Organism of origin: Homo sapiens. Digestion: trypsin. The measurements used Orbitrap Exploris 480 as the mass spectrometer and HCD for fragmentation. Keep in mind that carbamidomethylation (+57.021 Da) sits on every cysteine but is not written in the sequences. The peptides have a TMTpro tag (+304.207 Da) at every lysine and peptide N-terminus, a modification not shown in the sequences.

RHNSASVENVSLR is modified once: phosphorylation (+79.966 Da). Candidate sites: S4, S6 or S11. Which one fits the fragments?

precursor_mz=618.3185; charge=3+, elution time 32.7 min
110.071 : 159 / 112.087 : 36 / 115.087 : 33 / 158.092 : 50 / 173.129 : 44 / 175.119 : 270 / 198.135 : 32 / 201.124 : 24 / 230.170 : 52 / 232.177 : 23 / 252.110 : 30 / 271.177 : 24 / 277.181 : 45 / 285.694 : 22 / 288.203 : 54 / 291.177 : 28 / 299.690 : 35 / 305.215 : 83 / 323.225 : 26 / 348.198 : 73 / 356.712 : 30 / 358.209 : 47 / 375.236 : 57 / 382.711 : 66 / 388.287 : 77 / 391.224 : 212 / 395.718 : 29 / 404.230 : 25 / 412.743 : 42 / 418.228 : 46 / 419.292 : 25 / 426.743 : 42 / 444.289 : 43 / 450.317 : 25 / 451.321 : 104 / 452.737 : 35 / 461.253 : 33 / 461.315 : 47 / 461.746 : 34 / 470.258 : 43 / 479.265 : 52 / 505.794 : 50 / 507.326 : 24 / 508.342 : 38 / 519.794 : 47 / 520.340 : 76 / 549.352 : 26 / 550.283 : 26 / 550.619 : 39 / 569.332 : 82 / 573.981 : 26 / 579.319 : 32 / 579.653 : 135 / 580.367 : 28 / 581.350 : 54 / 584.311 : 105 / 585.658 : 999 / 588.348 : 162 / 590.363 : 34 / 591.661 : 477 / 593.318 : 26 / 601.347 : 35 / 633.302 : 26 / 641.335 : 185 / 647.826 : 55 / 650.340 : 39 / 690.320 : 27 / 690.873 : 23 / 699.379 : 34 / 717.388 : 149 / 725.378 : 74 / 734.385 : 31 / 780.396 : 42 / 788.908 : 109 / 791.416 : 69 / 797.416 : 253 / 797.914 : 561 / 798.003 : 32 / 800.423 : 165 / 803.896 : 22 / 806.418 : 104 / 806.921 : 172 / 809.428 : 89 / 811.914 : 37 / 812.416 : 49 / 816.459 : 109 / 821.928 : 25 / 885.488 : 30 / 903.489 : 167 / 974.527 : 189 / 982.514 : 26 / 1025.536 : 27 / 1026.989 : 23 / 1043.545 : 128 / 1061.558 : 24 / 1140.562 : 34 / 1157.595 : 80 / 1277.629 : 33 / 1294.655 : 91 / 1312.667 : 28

RHNS[Phospho]ASVENVSLR, with S4 as the site. Ion evidence (y(8) at 903.489 and y(9) at 974.527) fits S4, not S6. Take y(5) at 588.348, y(8) at 903.489 and y(9) at 974.527: this evidence fits S4 and not S11.

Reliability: 0.99
Ions assigned:
mz,ion
110.071,imm H
112.087,imm R-NH3
158.092,y(1)-NH3
173.129,SL-CO internal
175.119,y(1)
201.124,SL internal
252.110,HN internal
271.177,y(2)-NH3
288.203,y(2)
291.177,b(2)-NH3++
299.690,b(2)++
305.215,cleaved tag
348.198,b(3)-NH3++
356.712,b(3)++
358.209,y(3)-NH3
375.236,y(3)
391.224,b(4)-H3PO4++
426.743,b(5)-H3PO4++
461.315,b(1)
470.258,b(6)-H3PO4++
519.794,b(7)-H3PO4++
580.367,b(2)-H2O
581.350,b(2)-NH3
584.311,b(8)-H3PO4++
585.658,p-H3PO4+++
588.348,y(5)
633.302,b(8)++
641.335,b(9)-H3PO4++
647.826,y(12)-H3PO4++
690.320,b(9)++
690.873,b(10)-H3PO4++
699.379,y(6)-H2O
717.388,y(6)
734.385,b(11)-H3PO4++
816.459,y(7)
903.489,y(8)
974.527,y(9)
1043.545,y(10)-H3PO4
1157.595,y(11)-H3PO4
1294.655,y(12)-H3PO4